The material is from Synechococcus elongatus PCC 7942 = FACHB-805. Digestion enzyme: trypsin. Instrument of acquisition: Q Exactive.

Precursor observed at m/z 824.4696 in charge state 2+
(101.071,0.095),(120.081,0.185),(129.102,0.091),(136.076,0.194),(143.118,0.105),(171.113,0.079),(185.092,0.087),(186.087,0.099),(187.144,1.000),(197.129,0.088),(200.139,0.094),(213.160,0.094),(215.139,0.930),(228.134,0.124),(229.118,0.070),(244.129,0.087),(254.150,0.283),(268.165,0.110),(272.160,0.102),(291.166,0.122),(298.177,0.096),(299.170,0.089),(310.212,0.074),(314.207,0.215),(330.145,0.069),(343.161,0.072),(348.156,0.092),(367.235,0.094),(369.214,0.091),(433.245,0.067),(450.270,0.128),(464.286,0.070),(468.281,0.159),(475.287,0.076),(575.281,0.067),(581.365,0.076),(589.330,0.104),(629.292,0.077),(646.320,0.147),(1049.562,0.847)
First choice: TLVATLPSYLNALSGK (prob. 90%)
PTMs: none; Calculated mass: 1646.9243 Da; Error: +0.2 ppm; Share of listed intensity explained: 84%; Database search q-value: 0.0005; Species: Synechococcus elongatus; Measured neutral mass: 1646.925 Da; Order not fixed by the main ion series: T1-L2, A4-L6, P7-S8, Y9-L10, A12-L13, S14-K16
Peak assignments:
* 187.144 = a2
* 215.139 = b2
* 1049.562 = y10
* 254.150 = int. VAT-H2O
* 314.207 = b3
* 136.076 = immonium Y
* 468.281 = b5-H2O
* 646.320 = int. PSYLNA
* 228.134 = int. LN
* 291.166 = y3
* 143.118 = int. VA-CO
* 589.330 = y6
* 272.160 = int. VAT
* 186.087 = int. NA
* 298.177 = int. LPS
* 200.139 = int. LN-CO
* 213.160 = int. LV
* 367.235 = b4-H2O
* 348.156 = int. PSY
* 129.102 = y1-H2O
* 299.170 = int. LNA
* 197.129 = b2-H2O
* 185.092 = int. PS
* 171.113 = int. VA
* 581.365 = b6-H2O
* 475.287 = y5
* 330.145 = int. PSY-H2O
* 433.245 = y8^2+
* 575.281 = int. PSYLN